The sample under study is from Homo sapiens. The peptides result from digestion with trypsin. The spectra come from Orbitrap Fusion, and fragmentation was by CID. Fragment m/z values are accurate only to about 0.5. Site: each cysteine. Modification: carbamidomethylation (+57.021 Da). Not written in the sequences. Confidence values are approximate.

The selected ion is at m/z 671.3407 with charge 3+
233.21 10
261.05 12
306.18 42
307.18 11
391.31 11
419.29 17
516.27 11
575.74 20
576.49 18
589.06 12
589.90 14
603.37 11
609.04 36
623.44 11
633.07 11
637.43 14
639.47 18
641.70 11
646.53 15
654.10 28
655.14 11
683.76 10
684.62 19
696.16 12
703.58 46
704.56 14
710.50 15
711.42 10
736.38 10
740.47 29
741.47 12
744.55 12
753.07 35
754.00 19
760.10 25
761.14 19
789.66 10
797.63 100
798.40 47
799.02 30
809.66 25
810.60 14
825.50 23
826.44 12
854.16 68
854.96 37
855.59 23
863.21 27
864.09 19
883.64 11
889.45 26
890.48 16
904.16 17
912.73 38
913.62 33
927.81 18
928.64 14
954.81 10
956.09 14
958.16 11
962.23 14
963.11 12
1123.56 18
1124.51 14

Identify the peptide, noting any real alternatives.
1. TGFINLDKPSNPSSHEVVA, probability 99%

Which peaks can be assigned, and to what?
825.50 -> y8, 1123.56 -> y11, 683.76 -> y13 2+, 740.47 -> y14 2+, 797.63 -> y15 2+, 854.16 -> y16 2+, 927.81 -> y17 2+, 956.09 -> y18 2+, 306.18 -> b3, 419.29 -> b4, 646.53 -> b6, 889.45 -> b8, 863.21 -> b16 2+, 912.73 -> b17 2+, 609.04 -> b17 3+, 962.23 -> b18 2+, 516.27 -> b5-NH3, 826.44 -> y8 13C, 890.48 -> b8 13C, 1124.51 -> y11 13C